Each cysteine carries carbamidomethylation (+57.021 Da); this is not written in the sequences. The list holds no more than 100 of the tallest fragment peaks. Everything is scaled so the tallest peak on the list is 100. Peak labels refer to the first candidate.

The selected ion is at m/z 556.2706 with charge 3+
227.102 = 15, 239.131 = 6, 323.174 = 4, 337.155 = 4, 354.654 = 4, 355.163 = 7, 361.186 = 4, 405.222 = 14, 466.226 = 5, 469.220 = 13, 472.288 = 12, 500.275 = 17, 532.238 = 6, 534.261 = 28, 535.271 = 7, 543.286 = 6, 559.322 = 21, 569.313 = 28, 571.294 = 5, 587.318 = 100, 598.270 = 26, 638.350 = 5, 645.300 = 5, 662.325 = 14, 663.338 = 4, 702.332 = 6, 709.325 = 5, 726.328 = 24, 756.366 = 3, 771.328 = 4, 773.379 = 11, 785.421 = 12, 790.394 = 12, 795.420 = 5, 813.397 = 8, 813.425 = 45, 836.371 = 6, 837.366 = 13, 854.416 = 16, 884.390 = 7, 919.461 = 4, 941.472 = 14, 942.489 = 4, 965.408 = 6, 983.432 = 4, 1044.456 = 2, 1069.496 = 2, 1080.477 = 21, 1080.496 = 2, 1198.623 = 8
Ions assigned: 469.220 is y3 +FM[Oxidation]R, 598.270 is y4 +E, 726.328 is y5 +Q, 983.432 is y7 +EQ, 1080.477 is y8 +P, 500.275 is b4, 587.318 is b5 +S, 941.472 is b8 +PEQ, 535.271 is b9++ +Q, 662.325 is y5-CH4SO, 354.654 is y5-H2O++, 836.371 is y6-H2O, 837.366 is y6-NH3, 965.408 is y7-H2O, 532.238 is y8-NH3++, 569.313 is b5-H2O, 472.288 is a4, 559.322 is a5, 227.102 is int. PE, 337.155 is int. PEQ-H2O, 355.163 is int. PEQ
Possible peptides: {"RETLSPEQQEFM[Oxidation]R": "firm"}
Elemental formula: C69H111N21O25S; Calculated mass: 1665.7781 Da; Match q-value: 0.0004; Observed mass: 1665.790 Da

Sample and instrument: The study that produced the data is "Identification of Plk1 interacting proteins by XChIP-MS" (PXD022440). The sample originates from Xenopus laevis. The sample: material: chromatin immunoprecipitate from sperm nuclei replicated in egg extract; extract: formaldehyde cross-linked chromatin immunoprecipitation, in-gel tryptic digest. Peptides were produced with trypsin as the protease. MS instrument: TripleTOF 4600.